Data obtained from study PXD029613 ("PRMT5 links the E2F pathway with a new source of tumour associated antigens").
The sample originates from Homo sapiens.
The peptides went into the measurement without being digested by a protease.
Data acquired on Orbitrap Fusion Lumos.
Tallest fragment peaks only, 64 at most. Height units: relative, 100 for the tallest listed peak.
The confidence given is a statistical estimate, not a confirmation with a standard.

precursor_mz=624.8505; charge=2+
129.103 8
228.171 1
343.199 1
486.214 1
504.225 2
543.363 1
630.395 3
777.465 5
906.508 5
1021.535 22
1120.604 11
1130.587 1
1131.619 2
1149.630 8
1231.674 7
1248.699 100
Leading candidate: KVDEFSGVLRV
Confidence in the match: 99%
Monoisotopic mass: 1247.6874 Da | Mass error: -0.8 ppm | Backbone bonds with an ion: 7 of 10 | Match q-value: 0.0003 | Source protein: Sacsin (SACS, Q9NZJ4) | Protein's organism: Homo sapiens | Observed mass: 1247.686 Da
Marked peaks: 228.171 [b2], 343.199 [b3], 543.363 [y5], 630.395 [y6], 777.465 [y7], 906.508 [y8], 1021.535 [y9], 1120.604 [y10], 1131.619 [b10], 1248.699 [prec]